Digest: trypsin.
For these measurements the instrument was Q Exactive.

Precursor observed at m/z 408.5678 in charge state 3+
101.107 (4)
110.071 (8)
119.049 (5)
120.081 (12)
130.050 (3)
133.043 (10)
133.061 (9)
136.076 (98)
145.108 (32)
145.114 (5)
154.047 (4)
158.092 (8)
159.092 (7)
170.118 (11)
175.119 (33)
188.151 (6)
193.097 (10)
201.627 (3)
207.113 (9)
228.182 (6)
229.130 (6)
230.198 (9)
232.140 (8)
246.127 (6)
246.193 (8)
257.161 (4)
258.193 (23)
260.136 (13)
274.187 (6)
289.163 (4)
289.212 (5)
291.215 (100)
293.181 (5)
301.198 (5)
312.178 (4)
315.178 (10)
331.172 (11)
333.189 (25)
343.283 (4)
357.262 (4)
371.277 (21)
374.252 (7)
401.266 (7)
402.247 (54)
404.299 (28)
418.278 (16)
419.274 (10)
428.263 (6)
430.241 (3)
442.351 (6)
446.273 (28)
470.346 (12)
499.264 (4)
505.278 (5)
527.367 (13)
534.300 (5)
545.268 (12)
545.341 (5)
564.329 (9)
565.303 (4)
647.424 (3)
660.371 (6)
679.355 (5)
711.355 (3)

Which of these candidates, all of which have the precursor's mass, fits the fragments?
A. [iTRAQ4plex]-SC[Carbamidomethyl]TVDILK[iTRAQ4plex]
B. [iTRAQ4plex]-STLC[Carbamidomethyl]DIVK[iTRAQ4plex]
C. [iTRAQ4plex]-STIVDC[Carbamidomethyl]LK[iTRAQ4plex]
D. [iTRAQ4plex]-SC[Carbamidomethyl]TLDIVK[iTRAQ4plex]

Which one? C, [iTRAQ4plex]-STIVDC[Carbamidomethyl]LK[iTRAQ4plex].

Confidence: confident
Peak labels: 291.215 [y1], 145.108 [tag ion], 446.273 [b3], 404.299 [y2], 333.189 [b2], 418.278 [a3], 315.178 [b2-H2O], 133.043 [C(cam) immonium], 564.329 [y3], 232.140 [b1], 428.263 [b3-H2O], 660.371 [b5], 274.187 [y1-NH3], 545.341 [b4], 679.355 [y4]